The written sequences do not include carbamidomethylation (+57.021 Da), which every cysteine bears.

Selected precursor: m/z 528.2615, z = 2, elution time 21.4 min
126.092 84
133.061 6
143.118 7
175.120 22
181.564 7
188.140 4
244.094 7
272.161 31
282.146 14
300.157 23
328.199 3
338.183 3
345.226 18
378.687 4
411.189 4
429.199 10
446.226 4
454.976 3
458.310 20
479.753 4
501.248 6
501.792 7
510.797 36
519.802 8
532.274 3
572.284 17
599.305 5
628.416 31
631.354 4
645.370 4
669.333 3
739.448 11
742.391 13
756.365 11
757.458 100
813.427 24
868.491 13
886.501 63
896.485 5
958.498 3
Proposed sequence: DAISHDLER
Confidence: very strong, 98%
Modified residues: none
Theoretical neutral mass: 1054.5043 Da
Intensity explained: 17%
Backbone bonds with an ion: 4 of 8
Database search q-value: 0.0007
Protein's organism: Saccharomyces cerevisiae
Precursor neutral mass: 1054.508 Da
Order not fixed by the main ion series: D1-I3, D6-E8
Assigned peaks:
175.12,y1+ +R
532.27,y4+ +DLE
669.33,y5+ +H
756.37,y6+ +S
378.69,y6++
300.16,b3+ +DAI
282.15,b3-H2O+
272.16,a3+

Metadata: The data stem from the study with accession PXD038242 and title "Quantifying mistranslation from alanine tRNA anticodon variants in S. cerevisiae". Sample organism: Saccharomyces cerevisiae. Bead-beating lysis, reduction/alkylation, LysC digestion (or Sulfo-NHS acetylation plus trypsin for Lys variants), C18 stage-tip desalting; C18 nanoLC 95-min gradient, Orbitrap Eclipse data-dependent HCD MS/MS. Experimental condition: material: cells; medium: medium lacking leucine and uracil. The protease here was trypsin. Precursors were fragmented using HCD; instrument: Orbitrap Eclipse.